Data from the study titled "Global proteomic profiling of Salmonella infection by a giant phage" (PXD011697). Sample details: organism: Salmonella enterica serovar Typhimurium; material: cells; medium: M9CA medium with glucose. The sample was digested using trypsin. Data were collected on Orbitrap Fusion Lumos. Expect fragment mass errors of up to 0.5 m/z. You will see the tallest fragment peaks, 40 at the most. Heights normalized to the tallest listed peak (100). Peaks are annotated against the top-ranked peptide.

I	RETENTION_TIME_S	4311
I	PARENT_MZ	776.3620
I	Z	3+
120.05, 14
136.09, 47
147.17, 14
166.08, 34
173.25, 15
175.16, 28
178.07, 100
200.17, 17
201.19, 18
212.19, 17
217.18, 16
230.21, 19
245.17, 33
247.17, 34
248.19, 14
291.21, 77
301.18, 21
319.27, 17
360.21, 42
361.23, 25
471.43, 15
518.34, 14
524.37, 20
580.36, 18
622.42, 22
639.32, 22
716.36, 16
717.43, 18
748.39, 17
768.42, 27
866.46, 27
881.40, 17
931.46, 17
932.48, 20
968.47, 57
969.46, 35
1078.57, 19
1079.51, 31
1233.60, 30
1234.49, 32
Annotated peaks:
mz,ion
120.05,imm. F
136.09,imm. Y
175.16,y1
201.19,b2-H2O
245.17,y2-NH3
361.23,y3
524.37,y4
580.36,b11(2+)
639.32,y5
768.42,y6
881.40,y7
932.48,a9
968.47,y8
969.46,y8 13C
First choice: FASTYTDSSAQTVSLEDYVSR (moderate); alternatively (+26)-FASTHTDSSAQTVSLEDYVSR (very weak)
The fragments do not clearly separate these candidates.
Observed mass: 2326.064 Da